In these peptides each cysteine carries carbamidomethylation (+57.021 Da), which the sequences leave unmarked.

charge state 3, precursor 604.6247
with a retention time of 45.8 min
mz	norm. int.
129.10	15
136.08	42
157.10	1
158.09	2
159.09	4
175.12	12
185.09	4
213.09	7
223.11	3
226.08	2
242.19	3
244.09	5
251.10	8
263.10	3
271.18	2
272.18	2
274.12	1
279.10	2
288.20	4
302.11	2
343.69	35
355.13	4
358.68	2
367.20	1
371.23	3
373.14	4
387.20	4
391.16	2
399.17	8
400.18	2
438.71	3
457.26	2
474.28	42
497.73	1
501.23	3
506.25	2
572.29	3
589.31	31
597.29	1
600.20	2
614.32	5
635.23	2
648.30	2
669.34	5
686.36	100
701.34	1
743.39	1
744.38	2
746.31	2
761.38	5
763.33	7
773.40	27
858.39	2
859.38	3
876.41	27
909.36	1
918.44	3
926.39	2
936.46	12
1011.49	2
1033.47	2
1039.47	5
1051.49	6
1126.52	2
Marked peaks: 175.12: y1 +R, 288.20: y2 +I, 474.28: y3 +W, 589.31: y4 +D, 686.36: y5 +P, 343.69: y5 2+, 773.40: y6 +S, 387.20: y6 2+, 936.46: y7 +Y, 1051.49: y8 +D, 242.19: b2 +IK, 371.23: b3 +E, 761.38: b6 +NEF, 876.41: b7 +D, 438.71: b7 2+, 1039.47: b8 +Y, 1126.52: b9 +S, 158.09: y1-NH3, 271.18: y2-NH3, 457.26: y3-NH3, 572.29: y4-NH3, 669.34: y5-NH3, 1033.47: y8-H2O, 597.29: b5-NH3, 859.38: b7-NH3, 1011.49: a8, 157.10: int SP-CO, 185.09: int SP, 213.09: int PD, 223.11: int YS-CO, 226.08: int EN-H2O, 244.09: int EN, 251.10: int YS, 263.10: int FD, 274.12: int DW-CO, 279.10: int DY, 302.11: int DW, 355.13: int ENE-H2O, 373.14: int ENE, 391.16: int NEF, 399.17: int PDW, 501.23: int KENE, 136.08: immonium Y, 159.09: immonium W
Assignment: IKENEFDYSPDWIR (prob. 0.95)
PTMs: none; Theoretical neutral mass: 1810.8526 Da; Precursor error: -0.2 ppm; Explained intensity: 88%; Backbone bonds with an ion: 10 of 13; Measured neutral mass: 1810.852 Da

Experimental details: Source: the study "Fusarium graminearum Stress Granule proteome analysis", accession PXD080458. Taxon: Fusarium graminearum. Sample conditions: extract: stress granule-enriched fraction. Proteolytic enzyme: trypsin. Instrument of acquisition: Q Exactive.